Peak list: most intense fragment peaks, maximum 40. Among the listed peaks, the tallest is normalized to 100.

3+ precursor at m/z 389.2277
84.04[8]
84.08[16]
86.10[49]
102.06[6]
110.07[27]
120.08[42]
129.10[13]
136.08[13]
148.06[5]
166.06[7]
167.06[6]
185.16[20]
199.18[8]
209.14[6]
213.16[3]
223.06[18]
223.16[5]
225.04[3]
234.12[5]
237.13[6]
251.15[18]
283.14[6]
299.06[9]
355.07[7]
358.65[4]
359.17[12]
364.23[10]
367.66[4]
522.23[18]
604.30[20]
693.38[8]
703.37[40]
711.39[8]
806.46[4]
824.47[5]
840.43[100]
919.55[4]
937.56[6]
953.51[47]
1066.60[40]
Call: VLLHVKRGDE (0.99)
Precursor mass error: -0.2 ppm | Bond coverage: 6 of 9 | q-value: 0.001 | Protein's organism: Homo sapiens | Residues whose order the peaks leave open: K6-D9
Peak assignments: E-H2O immonium at 84.04 | K-NH3 immonium at 84.08 | L/I immonium at 86.10 | E immonium at 102.06 | H immonium at 110.07 | y1 at 148.06 | a2 at 185.16 | internal HV-CO at 209.14 | b2 at 213.16 | internal LH-CO at 223.16 | internal HV at 237.13 | internal LH at 251.15 | internal LLH at 364.23 | y5 at 604.30 | y6 at 703.37 | y7 at 840.43 | y8 at 953.51 | y9 at 1066.60

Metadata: Sample origin: Homo sapiens. Sample details: strain: HEK 293T cells (expression host); material: purified recombinant Sgk3 protein; extract: GluC digest. Enzyme: Glu-C. Mass spectrometer: Q Exactive. Fragment peaks have been charge-reduced to 1+ wherever their charge could be determined.